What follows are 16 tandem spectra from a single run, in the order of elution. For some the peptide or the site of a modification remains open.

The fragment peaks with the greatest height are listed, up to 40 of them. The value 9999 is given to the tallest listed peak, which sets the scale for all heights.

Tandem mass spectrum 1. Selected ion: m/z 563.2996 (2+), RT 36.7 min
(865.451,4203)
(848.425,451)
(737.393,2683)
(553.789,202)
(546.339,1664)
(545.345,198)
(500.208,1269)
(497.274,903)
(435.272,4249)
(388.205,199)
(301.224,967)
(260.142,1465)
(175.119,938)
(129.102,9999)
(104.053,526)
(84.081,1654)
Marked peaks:
- y1, 175.119
- y6, 737.393
- y7, 865.451
- y8++, 497.274
- b2, 260.142
- b3, 388.205
- y7-NH3, 848.425
- p-H2O++, 553.789
- immonium K-NH3, 84.081
- immonium M, 104.053
Leading candidate: MKQTQYVAR via the M+1 peak, 99%
Chemical formula: C48H81N15O14S
Calculated monoisotopic mass: 1123.5808 Da
From protein: Phenylalanine-4-hydroxylase (phhA, Q88EH3)
Protein's organism: Pseudomonas putida
Observed mass: 1124.585 Da (M+1 peak)
Stretches of unproven order: T4-A8

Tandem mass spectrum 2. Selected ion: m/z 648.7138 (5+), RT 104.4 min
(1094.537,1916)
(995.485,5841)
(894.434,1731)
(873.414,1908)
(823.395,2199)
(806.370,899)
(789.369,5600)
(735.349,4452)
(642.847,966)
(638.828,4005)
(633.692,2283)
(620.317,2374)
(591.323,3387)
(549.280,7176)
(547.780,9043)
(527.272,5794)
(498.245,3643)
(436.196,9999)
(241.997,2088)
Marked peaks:
- y3, 436.196
- y4, 549.280
- y5, 620.317
- y6, 735.349
Leading candidate: SITPLANRPHDHSHC(+57.02)VHSALAEADALC(+57.02)TR via the M+3 peak, 40%; alternatively SITPLAN(+0.98)RPHDHSHC(+57.02)VHSALAEADALC(+57.02)TR via the M+2 peak, 15%; alternatively another sequence or form, 45%
Deamidation and a 13C precursor both add about 1 Da.
Observed mass: 3238.533 Da (M+3 peak)

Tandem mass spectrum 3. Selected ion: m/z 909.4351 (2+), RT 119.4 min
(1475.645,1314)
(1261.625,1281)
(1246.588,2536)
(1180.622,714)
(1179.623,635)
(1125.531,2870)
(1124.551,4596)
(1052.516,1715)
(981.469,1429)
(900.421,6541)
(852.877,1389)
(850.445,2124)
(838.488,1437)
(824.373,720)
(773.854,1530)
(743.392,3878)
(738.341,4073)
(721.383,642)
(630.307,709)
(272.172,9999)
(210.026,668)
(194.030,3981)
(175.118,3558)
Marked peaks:
- y1, 175.118
- y7, 721.383
- y8, 850.445
- y9, 981.469
- y10, 1052.516
- y12, 1246.588
- y15, 1475.645
- y15++, 738.341
- y16++, 773.854
- y17++, 824.373
- y18++, 852.877
- p-H2O++, 900.421
Leading candidate: IGTAGGN(+0.98)GHAMEFAGSAIR, 95%
Chemical formula: C76H120N24O26S
Calculated monoisotopic mass: 1816.8526 Da
From protein: 3-isopropylmalate dehydratase large subunit (leuC, Q88LE8)
Protein's organism: Pseudomonas putida
Observed mass: 1816.856 Da
Stretches of unproven order: G5-N7, G8-H9, F13-I18

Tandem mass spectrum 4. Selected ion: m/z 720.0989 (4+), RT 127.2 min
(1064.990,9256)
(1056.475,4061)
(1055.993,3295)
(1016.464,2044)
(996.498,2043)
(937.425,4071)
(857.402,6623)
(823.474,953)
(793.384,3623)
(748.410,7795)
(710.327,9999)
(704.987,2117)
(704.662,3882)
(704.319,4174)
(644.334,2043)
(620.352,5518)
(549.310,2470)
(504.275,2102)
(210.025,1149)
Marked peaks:
- y4, 504.275
- y13++, 793.384
- y15++, 857.402
- y16++, 937.425
- y18++, 1016.464
- y19++, 1064.990
- y19+++, 710.327
- b5, 549.310
- b6, 620.352
- b7, 748.410
- y19-H2O++, 1055.993
- y19-NH3++, 1056.475
Leading candidate: VHAQLAQPGTC(+57.02)GAGYNTLRFDDEVTR via the M+1 peak, 90%
Chemical formula: C122H190N38O41S
Calculated monoisotopic mass: 2875.3671 Da
From protein: Exodeoxyribonuclease I (sbcB, Q88N51)
Protein's organism: Pseudomonas putida
Observed mass: 2876.366 Da (M+1 peak)
Stretches of unproven order: V1-L5, G9-T10, G12-A13, G14-D22, E23-R26

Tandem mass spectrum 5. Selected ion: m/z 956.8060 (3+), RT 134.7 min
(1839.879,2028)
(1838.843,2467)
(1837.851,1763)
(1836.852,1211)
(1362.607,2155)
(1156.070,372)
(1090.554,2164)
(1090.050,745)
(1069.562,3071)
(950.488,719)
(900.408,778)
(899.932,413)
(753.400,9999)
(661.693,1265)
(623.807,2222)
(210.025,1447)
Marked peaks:
- y10, 1069.562
- y14++, 753.400
- y17++, 950.488
- y20++, 1090.050
- b12, 1362.607
- b16++, 899.932
- y20++ M+1, 1090.554
Leading candidate: VTEDLMHAAQEHPPLEPVETPATAQR via the M+1 peak, 60%; alternatively another sequence or form, 40%
Observed mass: 2867.396 Da (M+1 peak)

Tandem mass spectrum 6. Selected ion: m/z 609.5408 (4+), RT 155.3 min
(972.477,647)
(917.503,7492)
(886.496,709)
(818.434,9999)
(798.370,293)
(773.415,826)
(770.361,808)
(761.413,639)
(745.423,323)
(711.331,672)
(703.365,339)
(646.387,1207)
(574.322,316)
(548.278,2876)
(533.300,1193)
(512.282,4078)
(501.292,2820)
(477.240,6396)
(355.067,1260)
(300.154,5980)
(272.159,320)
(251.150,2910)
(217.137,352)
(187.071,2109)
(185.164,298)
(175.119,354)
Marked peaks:
- y1, 175.119
- y5, 477.240
- y6, 548.278
- y7, 711.331
- y8, 798.370
- b2, 251.150
- b12++, 770.361
Leading candidate: IHFDDIRPEEWTPSYAGASSR via the M+1 peak, 90%
Chemical formula: C108H156N30O35
Calculated monoisotopic mass: 2433.1349 Da
From protein: DUF2321 domain-containing protein (PP_1932, Q88LJ9)
Protein's organism: Pseudomonas putida
Observed mass: 2434.134 Da (M+1 peak)
Stretches of unproven order: I1-H2, F3-T12, G17-S20

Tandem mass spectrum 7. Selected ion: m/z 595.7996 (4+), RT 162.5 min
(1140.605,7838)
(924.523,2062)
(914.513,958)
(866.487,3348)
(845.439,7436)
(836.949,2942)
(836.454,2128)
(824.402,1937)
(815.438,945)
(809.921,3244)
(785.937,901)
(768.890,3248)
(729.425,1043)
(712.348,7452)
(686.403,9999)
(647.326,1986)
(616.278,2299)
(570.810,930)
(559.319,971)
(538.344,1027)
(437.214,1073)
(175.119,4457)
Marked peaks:
- y1, 175.119
- y7, 729.425
- y8, 866.487
- y13++, 712.348
- y14++, 768.890
- b5, 616.278
- y15-NH3++, 824.402
Leading candidate: VC(+57.02)LNEVQIGMTMHHAGIELAR via the M+1 peak, 90%
Chemical formula: C100H167N31O30S3
Calculated monoisotopic mass: 2378.1657 Da
From protein: Enoyl-CoA hydratase/isomerase family protein (PP_1845, Q88LT2)
Protein's organism: Pseudomonas putida
Observed mass: 2379.169 Da (M+1 peak)
Stretches of unproven order: V1-E5, V6-Q7, G9-H13, A15-A20

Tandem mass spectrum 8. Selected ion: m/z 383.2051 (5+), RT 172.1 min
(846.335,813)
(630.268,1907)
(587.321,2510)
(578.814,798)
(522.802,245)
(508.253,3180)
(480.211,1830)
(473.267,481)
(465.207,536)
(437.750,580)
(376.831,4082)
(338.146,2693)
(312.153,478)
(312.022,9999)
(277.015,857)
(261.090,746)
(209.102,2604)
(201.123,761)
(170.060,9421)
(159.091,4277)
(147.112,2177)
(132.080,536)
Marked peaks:
- y1, 147.112
- y6++, 437.750
- y7++, 473.267
- y8++, 522.802
- y9++, 587.321
- b2, 209.102
- b3, 338.146
- b5, 508.253
- y9-NH3++, 578.814
- immonium W, 159.091
Leading candidate: AHELGVMEVAHYLWKK via the M+1 peak, 99%
Chemical formula: C89H135N23O22S
Calculated monoisotopic mass: 1909.9873 Da
From protein: tRNA sulfurtransferase (thiI, Q88CY4)
Protein's organism: Pseudomonas putida
Observed mass: 1910.989 Da (M+1 peak)
Stretches of unproven order: A1-H2, L4-G5, V6-M7, H11-K15

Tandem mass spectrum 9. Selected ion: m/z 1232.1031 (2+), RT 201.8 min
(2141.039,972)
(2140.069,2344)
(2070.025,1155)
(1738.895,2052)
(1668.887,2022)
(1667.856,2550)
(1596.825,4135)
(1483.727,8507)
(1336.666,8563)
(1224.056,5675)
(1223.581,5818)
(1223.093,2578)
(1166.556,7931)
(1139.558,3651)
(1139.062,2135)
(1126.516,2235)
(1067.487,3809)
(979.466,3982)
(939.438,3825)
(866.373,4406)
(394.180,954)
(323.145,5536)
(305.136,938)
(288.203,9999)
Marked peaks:
- y2, 288.203
- y8, 939.438
- y9, 1067.487
- y10, 1166.556
- y12, 1336.666
- y13, 1483.727
- y14, 1596.825
- y15, 1667.856
- y16, 1738.895
- y20, 2140.069
- y21++, 1139.062
- b3, 323.145
- b4, 394.180
- b9, 866.373
- b10, 979.466
- b11, 1126.516
- b3-H2O, 305.136
- p-NH3++, 1223.093
- y21++ M+1, 1139.558
Leading candidate: NAHADNTAALFGIVQGGMYQDLR via the M+1 peak, 99%
Chemical formula: C106H164N32O34S
Calculated monoisotopic mass: 2461.1808 Da
From protein: Queuine tRNA-ribosyltransferase (tgt, Q88PL7)
Protein's organism: Pseudomonas putida
Observed mass: 2462.192 Da (M+1 peak)
Stretches of unproven order: N1-A2, D5-T7, G12-I13, G16-D21, L22-R23

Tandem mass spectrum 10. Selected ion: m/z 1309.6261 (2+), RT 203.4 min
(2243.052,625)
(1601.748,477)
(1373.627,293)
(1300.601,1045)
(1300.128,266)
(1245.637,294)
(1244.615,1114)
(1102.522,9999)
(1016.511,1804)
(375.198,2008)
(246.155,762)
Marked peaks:
- y2, 246.155
- y3, 375.198
- y8, 1016.511
- y10, 1244.615
- y19++, 1102.522
- b13, 1373.627
- b15, 1601.748
- b20, 2243.052
- p-H2O++, 1300.128
- p-NH3++, 1300.601
Leading candidate: LANDPAYAEELADLDQRIEDEAR via the M+1 peak, 60%; alternatively another sequence or form, 40%
Observed mass: 2617.238 Da (M+1 peak)

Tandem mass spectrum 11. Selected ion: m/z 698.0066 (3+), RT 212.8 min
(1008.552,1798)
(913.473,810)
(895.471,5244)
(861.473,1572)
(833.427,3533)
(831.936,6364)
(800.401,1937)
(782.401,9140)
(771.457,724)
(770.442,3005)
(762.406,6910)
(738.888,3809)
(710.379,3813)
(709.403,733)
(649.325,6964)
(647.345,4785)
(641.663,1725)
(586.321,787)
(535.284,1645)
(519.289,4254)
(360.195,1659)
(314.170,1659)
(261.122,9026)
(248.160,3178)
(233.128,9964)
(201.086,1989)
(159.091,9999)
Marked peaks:
- y5, 535.284
- y6, 649.325
- y7, 762.406
- y8, 861.473
Leading candidate: GVAYDTMLESYVLNSTATR via the M+1 peak, 60%; alternatively another sequence or form, 40%
Observed mass: 2090.998 Da (M+1 peak)

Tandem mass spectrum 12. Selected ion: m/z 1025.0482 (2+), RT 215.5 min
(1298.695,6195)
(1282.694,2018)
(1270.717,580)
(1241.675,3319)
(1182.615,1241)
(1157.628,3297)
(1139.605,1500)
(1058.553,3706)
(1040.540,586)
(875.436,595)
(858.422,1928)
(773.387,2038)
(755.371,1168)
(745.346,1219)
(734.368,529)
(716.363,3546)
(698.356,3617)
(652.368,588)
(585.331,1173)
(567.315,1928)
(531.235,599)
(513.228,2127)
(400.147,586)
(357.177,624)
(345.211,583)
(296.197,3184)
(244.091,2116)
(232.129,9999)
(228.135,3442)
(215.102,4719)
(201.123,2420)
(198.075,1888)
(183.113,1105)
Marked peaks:
- y2, 232.129
- y3, 345.211
- y8, 875.436
- b2, 201.123
- b7, 734.368
- b11, 1058.553
- y2-NH3, 215.102
- y8-NH3, 858.422
- b2-H2O, 183.113
- b3-H2O, 296.197
- b7-H2O, 716.363
- b8-H2O, 773.387
- b11-H2O, 1040.540
- internal LN, 228.135
- internal DQ, 244.091
- internal IDQ, 357.177
Leading candidate: VTLSTTMGPGLIIDQSSLNV via the M+3 peak, 90%
Chemical formula: C88H152N22O31S
Calculated monoisotopic mass: 2045.0715 Da
From protein: Large ribosomal subunit protein uL1 (rplA, A0A1X0ZM20)
Protein's organism: Pseudomonas putida
Observed mass: 2048.082 Da (M+3 peak)
Stretches of unproven order: V1-T2, L3-M7, G8-L11, I13-S17, N19-V20

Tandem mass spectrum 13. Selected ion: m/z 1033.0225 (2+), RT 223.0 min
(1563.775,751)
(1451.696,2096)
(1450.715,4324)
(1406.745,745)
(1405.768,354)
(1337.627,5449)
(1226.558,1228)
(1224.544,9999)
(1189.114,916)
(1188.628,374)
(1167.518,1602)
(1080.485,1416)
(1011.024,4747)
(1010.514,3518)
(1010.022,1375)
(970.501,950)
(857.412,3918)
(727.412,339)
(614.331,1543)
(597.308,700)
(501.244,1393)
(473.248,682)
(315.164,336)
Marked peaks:
- y10, 1080.485
- y11, 1167.518
- y12, 1224.544
- y13, 1337.627
- y14, 1450.715
- y15, 1563.775
- b3, 315.164
- b4, 501.244
- b5, 614.331
- b6, 727.412
- b5-NH3, 597.308
- a4, 473.248
Leading candidate: ISNWLLLGSGLC(+57.02)C(+57.02)GLGSTR via the M+1 peak, 90%
Chemical formula: C88H146N26O27S2
Calculated monoisotopic mass: 2063.0292 Da
From protein: Glycosyl transferase (PP_4938, Q88D89)
Protein's organism: Pseudomonas putida
Observed mass: 2064.030 Da (M+1 peak)
Stretches of unproven order: I1-N3, G10-R19

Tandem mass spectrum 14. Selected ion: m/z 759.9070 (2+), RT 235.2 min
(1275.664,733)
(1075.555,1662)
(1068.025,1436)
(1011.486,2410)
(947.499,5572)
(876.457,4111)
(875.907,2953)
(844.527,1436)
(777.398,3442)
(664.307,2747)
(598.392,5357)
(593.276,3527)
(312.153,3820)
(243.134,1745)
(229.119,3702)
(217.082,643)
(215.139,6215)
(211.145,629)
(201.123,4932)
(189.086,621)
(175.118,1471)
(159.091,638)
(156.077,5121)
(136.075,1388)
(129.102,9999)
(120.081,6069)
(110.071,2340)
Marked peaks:
- y4, 593.276
- y5, 664.307
- y6, 777.398
- y7, 876.457
- y8, 947.499
- y9, 1075.555
- y11, 1275.664
- b2, 243.134
- y1-H2O, 129.102
- b3-H2O, 312.153
- a2, 215.139
- internal LS, 201.123
- immonium W, 159.091
Leading candidate: ELSLQAVIAWEMK via the M+1 peak, 99%
Chemical formula: C69H112N16O20S
Calculated monoisotopic mass: 1516.7960 Da
From protein: DUF1315 family protein (PP_2015, Q88LC0)
Protein's organism: Pseudomonas putida
Observed mass: 1517.799 Da (M+1 peak)
Stretches of unproven order: E1-L2, S3-L4, W10-K13

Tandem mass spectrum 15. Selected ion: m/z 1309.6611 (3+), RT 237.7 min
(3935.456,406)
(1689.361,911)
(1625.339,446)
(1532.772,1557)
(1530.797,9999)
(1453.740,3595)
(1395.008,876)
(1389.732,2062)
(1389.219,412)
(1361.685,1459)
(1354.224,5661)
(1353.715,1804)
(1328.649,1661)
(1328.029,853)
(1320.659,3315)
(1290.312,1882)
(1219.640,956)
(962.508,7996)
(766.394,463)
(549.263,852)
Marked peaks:
- y8, 962.508
- y11, 1320.659
- y13, 1530.797
- y24++, 1353.715
- y25++, 1389.219
- y26++, 1453.740
- y30++, 1689.361
- b5, 549.263
- y24++ M+1, 1354.224
Leading candidate: FTSNVEDQVEAGPDNPLRVVIDPLTQEPSPYVLMR via the M+1 peak, 60%; alternatively another sequence or form, 40%
Observed mass: 3925.961 Da (M+1 peak)

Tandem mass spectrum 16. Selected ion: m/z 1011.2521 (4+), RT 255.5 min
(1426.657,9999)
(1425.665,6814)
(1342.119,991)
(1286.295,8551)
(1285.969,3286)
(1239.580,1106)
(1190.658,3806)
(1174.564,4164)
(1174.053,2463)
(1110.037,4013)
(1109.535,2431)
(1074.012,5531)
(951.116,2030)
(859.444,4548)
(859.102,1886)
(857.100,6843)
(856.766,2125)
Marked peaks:
- y19++, 1074.012
- y20++, 1109.535
- y21++, 1174.053
- y22++, 1239.580
- y26++, 1425.665
- y35+++, 1285.969
- b11, 1190.658
- y20++ M+1, 1110.037
- y21++ M+1, 1174.564
- y35+++ M+1, 1286.295
Leading candidate: AIPPRPGTWTLPAGFMEAGETTEQAALREVWEESGVR via the M+2 peak, 60%; alternatively another sequence or form, 40%
Observed mass: 4040.979 Da (M+2 peak)

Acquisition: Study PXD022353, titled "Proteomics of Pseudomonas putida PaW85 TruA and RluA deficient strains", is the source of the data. The biological material was derived from Pseudomonas putida KT2440. The sample: strain: PaW85 (KT2440 isogenic); material: whole cells; genotype: wild type; medium: M9 glucose + casamino acids; time: mid-log phase. Enzyme used for proteolysis: trypsin. Source instrument: LTQ Orbitrap XL.